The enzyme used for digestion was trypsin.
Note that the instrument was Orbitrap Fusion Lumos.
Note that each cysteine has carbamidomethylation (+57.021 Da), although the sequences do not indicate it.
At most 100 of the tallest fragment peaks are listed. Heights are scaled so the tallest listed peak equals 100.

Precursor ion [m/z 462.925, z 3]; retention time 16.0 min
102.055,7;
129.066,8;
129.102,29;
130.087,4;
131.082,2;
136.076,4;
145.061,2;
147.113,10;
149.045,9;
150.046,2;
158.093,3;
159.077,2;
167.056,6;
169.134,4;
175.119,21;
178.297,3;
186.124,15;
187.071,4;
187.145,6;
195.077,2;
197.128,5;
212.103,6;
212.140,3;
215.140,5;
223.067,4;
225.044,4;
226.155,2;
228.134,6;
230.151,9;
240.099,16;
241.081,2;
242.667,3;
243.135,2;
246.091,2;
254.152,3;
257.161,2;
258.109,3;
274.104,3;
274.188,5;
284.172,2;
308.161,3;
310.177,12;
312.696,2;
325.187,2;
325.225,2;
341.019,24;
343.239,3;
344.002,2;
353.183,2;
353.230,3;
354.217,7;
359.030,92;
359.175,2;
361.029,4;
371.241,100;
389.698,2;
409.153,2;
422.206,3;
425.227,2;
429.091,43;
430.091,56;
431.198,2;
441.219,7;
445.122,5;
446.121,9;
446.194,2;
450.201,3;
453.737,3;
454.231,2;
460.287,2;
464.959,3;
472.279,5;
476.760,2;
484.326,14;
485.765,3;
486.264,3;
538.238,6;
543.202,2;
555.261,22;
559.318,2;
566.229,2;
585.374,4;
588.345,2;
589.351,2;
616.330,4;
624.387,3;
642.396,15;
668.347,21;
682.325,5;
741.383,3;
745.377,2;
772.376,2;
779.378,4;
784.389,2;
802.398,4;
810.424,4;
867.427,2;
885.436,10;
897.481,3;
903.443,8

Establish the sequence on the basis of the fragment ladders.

The precursor's neutral mass is 1385.753 Da, given m/z 462.925 and charge 3+.

y ions, from the C-terminus, starting at water plus a proton (19.018):
y1 175.119: +156.101 = R
y2 274.188: +99.069 = V
y3 371.241: +97.053 = P
y4 484.326: +113.085 = L/I
y5 585.374: +101.048 = T
y6 642.396: +57.022 = G
From the final y ion to the full peptide (MH+): 744.36 = a gap that this step does not resolve

b ladder (N-terminus first), start = proton (1.007):
b2 230.151: +229.144 = tentatively K + T, order unknown
b3 343.239: +113.088 = L/I
b4 472.279: +129.040 = E
b6 616.330: +144.051 = tentatively G + S, order unknown
b7 745.377: +129.047 = E
b8 802.398: +57.021 = G
b9 903.443: +101.045 = T

From these steps alone: <gap 229.144>LE<gap 144.051>EGTLPVR. L stands for leucine or isoleucine, which have the same mass.

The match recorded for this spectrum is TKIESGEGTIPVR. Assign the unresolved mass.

TK accounts for the 229.144 gap (calc. 229.143).
SG accounts for the 144.051 gap (calc. 144.053).
The peptide's calculated mass is 1385.751 Da.

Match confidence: high
Peak identities: 175.119 y1 | 274.188 y2 | 371.241 y3 | 186.124 y3++ | 484.326 y4 | 242.667 y4++ | 585.374 y5 | 642.396 y6 | 230.151 b2 | 343.239 b3 | 472.279 b4 | 616.330 b6 | 745.377 b7 | 802.398 b8 | 903.443 b9 | 158.093 y1-NH3 | 257.161 y2-NH3 | 353.230 y3-H2O | 354.217 y3-NH3 | 624.387 y6-H2O | 312.696 y6-H2O++ | 897.481 y9-H2O | 212.140 b2-H2O | 325.225 b3-H2O | 784.389 b8-H2O | 885.436 b9-H2O | 274.104 ESG internal | 102.055 immonium E